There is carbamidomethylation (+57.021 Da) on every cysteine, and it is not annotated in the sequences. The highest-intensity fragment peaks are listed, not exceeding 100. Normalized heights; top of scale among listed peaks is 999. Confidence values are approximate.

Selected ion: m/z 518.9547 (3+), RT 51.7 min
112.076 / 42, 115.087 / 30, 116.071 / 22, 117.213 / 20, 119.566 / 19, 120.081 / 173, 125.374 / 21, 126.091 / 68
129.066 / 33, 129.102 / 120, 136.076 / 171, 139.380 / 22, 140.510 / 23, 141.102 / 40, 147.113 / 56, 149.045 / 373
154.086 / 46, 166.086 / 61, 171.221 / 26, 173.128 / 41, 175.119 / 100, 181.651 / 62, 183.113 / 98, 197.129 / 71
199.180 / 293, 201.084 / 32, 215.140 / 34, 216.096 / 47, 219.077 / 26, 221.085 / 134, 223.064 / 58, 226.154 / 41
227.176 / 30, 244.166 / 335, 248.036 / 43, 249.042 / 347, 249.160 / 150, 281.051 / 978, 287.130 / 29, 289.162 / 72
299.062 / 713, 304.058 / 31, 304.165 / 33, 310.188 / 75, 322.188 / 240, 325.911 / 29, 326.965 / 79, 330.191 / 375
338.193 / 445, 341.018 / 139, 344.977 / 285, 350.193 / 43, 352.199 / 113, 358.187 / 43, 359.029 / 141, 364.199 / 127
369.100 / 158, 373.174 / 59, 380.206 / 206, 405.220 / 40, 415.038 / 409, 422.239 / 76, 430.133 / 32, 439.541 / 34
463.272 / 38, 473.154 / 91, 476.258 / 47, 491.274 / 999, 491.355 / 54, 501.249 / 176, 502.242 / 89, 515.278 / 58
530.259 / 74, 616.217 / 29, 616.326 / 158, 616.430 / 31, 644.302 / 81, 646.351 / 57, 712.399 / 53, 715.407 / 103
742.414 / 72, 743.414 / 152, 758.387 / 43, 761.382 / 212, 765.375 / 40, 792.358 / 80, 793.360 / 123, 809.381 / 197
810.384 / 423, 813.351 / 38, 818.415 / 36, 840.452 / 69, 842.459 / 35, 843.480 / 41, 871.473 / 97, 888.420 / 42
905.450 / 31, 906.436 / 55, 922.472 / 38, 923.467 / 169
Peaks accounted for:
- 129.10: y1-H2O+
- 147.11: y1+
- 226.15: y2-H2O+
- 244.17: y2+
- 422.24: y8++
- 515.28: y5+
- 616.33: y6+
- 712.40: b8+
- 715.41: y7+
- 840.45: b9+
Suggested sequence: VKGEGLGAQVTGVDPK
Match confidence: strong
Elemental formula: C67H115N19O23 | Monoisotopic mass: 1553.8413 Da | Precursor mass error: +0.6 ppm | Matched intensity: 9% | Cleavages seen: 6 of 15 | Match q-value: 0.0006 | Source protein: (3R)-3-[(carboxymethyl)amino]fatty acid oxygenase/decarboxylase (Rv0097, P9WG83) | Organism: Mycobacterium tuberculosis | Precursor neutral mass: 1553.842 Da

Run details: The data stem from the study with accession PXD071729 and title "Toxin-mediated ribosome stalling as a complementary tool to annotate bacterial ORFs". The sample was obtained from Mycobacterium tuberculosis H37Rv. Digestion of the proteins employed trypsin. Run on Orbitrap Eclipse.